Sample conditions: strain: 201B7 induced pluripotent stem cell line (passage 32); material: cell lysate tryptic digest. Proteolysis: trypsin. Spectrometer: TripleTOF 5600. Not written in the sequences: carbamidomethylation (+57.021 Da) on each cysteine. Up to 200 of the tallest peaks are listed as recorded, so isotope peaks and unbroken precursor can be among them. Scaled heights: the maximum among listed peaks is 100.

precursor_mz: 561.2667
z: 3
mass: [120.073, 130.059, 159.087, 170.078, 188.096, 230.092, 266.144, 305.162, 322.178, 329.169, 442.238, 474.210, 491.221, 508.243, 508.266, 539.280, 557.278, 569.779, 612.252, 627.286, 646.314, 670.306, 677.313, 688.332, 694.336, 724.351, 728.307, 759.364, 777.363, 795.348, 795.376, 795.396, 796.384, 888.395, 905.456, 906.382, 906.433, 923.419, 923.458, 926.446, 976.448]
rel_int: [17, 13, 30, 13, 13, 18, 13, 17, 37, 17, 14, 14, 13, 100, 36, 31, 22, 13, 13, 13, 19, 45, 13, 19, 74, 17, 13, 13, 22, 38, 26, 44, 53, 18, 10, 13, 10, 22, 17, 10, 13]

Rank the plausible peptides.
* QSLLDMAQTWGEFR (99%)

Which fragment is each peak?
- 305.162: y2-NH3+
- 491.221: y4-NH3+
- 508.243: y4+
- 539.280: b5-H2O+
- 612.252: y10-NH3++
- 670.306: b6-H2O+
- 677.313: y11++
- 688.332: b6+
- 694.336: y5+
- 759.364: b7+
- 777.363: y13++
- 795.376: y6+
- 923.419: y7+
- 976.448: y8-H2O+

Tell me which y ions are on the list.
y4, y5, y6, y7, y11 and y13.